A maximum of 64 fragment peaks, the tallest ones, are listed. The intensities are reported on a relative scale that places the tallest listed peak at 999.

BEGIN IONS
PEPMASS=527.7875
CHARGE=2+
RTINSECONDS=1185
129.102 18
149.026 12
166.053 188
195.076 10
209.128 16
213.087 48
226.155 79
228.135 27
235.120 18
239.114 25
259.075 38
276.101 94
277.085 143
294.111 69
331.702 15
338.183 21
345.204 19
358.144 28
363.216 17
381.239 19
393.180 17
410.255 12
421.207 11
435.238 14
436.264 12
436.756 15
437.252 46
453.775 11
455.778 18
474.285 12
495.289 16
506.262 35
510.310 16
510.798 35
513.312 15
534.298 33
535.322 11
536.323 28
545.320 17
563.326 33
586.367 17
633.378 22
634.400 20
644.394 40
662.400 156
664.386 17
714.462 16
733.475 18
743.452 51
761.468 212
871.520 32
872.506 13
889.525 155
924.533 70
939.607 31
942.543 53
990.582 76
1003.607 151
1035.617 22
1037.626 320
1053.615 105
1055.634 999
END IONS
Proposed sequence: KPHTVVVQM[Oxidation] - 0.99
Mods: oxidation on M9
Monoisotopic mass: 1053.5641 Da
Bonds covered: 6 of 8
Protein: Protein bassoon (BSN, Q9UPA5)
Position in protein: 1859-1867
Protein's organism: Homo sapiens
Observed mass: 1053.560 Da
Peak identities: y1 (166.053); b2-NH3 (209.128); b2 (226.155); y2-H2O (276.101); y2-NH3 (277.085); y2 (294.111); b6++ (331.702); HTV internal (338.183); b3-H2O (345.204); b3 (363.216); b7++ (381.239); y3 (393.180); PHTV internal (435.238); b8-H2O++ (436.264); b8-NH3++ (436.756); HTVV internal (437.252); b5-H2O (545.320); b5 (563.326); a6 (634.400); b6-H2O (644.394); b6 (662.400); a7 (733.475); b7-H2O (743.452); b7 (761.468); b8-H2O (871.520); b8-NH3 (872.506); b8 (889.525)

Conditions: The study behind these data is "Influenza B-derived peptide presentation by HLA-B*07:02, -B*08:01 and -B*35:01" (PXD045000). Organism: Homo sapiens. Experimental condition: strain: C1R.B*07:02; material: B-lymphoblastoid cells; genotype: transfected with HLA-B*07:02; treatment: uninfected; extract: HLA class I peptides immunopurified with W6/32 antibody; fraction: pool 3. Protease: none. Measurements were performed with Q Exactive as the instrument.